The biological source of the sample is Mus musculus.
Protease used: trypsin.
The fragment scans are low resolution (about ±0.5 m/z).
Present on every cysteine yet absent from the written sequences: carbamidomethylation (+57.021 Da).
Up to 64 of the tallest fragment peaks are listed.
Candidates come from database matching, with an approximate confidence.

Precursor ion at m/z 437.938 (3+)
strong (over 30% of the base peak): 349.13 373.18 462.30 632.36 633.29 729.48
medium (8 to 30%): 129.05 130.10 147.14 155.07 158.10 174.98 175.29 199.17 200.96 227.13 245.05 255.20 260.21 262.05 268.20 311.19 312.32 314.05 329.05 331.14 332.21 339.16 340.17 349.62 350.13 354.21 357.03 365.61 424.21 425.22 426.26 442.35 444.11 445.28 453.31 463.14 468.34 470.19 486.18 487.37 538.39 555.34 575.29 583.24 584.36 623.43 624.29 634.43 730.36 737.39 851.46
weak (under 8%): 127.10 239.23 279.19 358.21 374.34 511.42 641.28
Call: N[Deamidated]KLILPGLISSR, fairly high
Formula: C59H106N16O17
Intensity explained: 45%
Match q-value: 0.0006
Precursor neutral mass: 1310.792 Da
Stretches of unproven order: N1-L3
Peak annotations: 174.98 y1; 262.05 y2; 349.13 y3; 462.30 y4; 575.29 y5; 632.36 y6; 729.48 y7; 357.03 b3; 470.19 b4; 583.24 b5; 737.39 b7; 245.05 y2-17; 331.14 y3-18; 339.16 b3-18; 358.21 b3 isotope; 463.14 y4 isotope; 633.29 y6 isotope